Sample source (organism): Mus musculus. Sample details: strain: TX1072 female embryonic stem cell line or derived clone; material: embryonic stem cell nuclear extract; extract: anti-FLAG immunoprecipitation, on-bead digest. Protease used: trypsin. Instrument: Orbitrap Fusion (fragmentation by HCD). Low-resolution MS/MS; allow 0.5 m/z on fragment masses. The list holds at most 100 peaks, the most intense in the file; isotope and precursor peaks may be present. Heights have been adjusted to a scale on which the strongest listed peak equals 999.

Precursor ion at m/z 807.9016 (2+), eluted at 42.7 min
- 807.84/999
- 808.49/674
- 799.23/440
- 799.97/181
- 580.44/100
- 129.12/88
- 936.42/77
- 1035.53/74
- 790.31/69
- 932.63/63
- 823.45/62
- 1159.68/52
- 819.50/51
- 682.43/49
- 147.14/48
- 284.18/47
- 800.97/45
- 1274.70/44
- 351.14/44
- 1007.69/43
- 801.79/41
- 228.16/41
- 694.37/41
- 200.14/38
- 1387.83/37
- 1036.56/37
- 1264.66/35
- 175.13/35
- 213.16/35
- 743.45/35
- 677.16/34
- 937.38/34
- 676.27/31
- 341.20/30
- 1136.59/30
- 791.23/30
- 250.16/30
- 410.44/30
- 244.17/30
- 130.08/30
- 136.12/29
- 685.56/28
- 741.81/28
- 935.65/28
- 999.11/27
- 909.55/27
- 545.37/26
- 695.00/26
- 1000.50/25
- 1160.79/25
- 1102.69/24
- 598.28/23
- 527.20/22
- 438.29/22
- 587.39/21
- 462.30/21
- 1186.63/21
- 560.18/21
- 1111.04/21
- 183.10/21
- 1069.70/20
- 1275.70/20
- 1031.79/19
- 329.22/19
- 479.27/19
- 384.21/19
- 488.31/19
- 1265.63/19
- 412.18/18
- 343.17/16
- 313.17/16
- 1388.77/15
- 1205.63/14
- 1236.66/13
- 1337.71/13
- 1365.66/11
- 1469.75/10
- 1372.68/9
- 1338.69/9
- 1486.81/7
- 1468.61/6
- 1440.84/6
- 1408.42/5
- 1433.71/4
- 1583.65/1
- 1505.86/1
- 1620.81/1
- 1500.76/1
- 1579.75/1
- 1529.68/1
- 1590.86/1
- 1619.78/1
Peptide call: RENEFFIVTQTCK
Estimated confidence: 99%
Modified residues: none; Theoretical neutral mass: 1613.7872 Da; Precursor mass error: +0.9 ppm; Cleavages seen: 8 of 12; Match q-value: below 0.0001; Observed mass: 1613.789 Da; Stretches of unproven order: R1-F5
Ions assigned:
799.23  p-H2O(2+)
580.44  y5
129.12  a1 or y1-H2O
936.42  b7
1035.53  b8
823.45  b6
147.14  y1
351.14  y3
1036.56  b8 13C
1264.66  b10
937.38  b7 13C
676.27  b5
1136.59  b9
250.16  y2
462.30  y4-NH3
479.27  y4
1265.63  b10 13C
1236.66  a10
1337.71  a11
1365.66  b11
1468.61  b12